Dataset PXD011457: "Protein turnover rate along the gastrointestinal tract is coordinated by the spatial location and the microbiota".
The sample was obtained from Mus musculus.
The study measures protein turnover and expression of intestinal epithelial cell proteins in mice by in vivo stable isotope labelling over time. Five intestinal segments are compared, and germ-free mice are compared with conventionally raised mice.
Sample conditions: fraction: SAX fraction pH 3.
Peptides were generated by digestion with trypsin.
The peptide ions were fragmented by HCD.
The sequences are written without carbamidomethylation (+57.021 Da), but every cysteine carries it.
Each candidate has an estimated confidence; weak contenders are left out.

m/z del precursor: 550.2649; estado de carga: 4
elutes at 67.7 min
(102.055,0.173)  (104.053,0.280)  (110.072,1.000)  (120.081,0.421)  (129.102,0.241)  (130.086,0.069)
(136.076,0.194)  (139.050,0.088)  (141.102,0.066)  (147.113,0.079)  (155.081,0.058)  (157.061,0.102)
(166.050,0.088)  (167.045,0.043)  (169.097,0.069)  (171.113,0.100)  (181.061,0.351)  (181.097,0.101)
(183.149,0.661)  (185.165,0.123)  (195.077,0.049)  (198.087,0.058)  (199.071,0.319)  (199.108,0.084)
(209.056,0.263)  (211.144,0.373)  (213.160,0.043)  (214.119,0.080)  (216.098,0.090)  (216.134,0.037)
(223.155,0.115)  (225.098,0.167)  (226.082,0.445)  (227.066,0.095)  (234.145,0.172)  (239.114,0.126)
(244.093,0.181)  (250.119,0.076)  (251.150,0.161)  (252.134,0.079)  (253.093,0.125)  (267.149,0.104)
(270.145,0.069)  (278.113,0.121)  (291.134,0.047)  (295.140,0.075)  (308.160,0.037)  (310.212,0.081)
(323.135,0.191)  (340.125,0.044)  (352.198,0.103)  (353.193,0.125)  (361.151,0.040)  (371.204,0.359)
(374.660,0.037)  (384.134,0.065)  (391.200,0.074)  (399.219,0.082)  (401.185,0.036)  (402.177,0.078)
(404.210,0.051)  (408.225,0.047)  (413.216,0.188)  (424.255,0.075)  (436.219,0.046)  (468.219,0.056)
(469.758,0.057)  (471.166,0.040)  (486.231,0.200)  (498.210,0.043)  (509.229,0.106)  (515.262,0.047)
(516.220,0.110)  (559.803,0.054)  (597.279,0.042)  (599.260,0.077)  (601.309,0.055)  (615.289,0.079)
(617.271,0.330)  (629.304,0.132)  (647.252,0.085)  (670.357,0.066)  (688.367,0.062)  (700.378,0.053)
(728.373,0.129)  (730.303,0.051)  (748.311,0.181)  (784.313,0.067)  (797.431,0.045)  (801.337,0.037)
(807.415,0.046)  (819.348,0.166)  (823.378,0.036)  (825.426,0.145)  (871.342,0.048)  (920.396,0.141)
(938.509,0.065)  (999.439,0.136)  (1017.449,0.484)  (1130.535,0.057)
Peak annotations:
- a1, 102.055
- imm(M), 104.053
- imm(H), 110.072
- y1-H2O, 129.102
- y1-NH3, 130.086
- imm(Y), 136.076
- y1, 147.113
- internal PT-CO, 171.113
- internal PT-H2O, 181.097
- internal PL-CO, 183.149
- internal LV-CO, 185.165
- internal PT, 199.108
- internal PL, 211.144
- internal LV, 213.160
- internal VN, 214.119
- a2, 216.098
- y2-H2O, 216.134
- internal HL-CO, 223.155
- internal HS, 225.098
- b2-H2O, 226.082
- b2-NH3, 227.066
- y2, 234.145
- internal TH, 239.114
- b2, 244.093
- internal NY-CO, 250.119
- internal HL, 251.150
- internal PTA-H2O, 252.134
- internal DH, 253.093
- internal PTA, 270.145
- internal NY, 278.113
- internal PLV, 310.212
- b3-H2O, 323.135
- internal DHS, 340.125
- internal THL, 352.198
- y3-H2O, 353.193
- y3, 371.204
- y6(2+), 374.660
- internal MDH, 384.134
- internal PTAM, 401.185
- internal YTH, 402.177
- internal NPLV, 424.255
- b4-H2O, 436.219
- y4-H2O, 468.219
- internal MDHS, 471.166
- y4, 486.231
- y9(2+), 509.229
- internal YTHL, 515.262
- internal NYTH, 516.220
- y5-H2O, 599.260
- y5, 617.271
- internal PTAMMD, 647.252
- internal PLVNYT, 688.367
- y6-H2O, 730.303
- y6, 748.311
- y7-H2O, 801.337
- y7, 819.348
- y14(2+), 823.378
- y8, 920.396
- y9-H2O, 999.439
- y9, 1017.449
- y10, 1130.535
What it could be:
- ENPLVNYTHLPTAMMDHSK	confident
Mods: none
Formula: C95H148N26O30S2
Intensity explained: 71%
Backbone bonds with an ion: 12 of 18
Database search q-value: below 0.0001
Measured neutral mass: 2197.030 Da
Order not fixed by the main ion series: E1-N2, P3-V5, N6-H9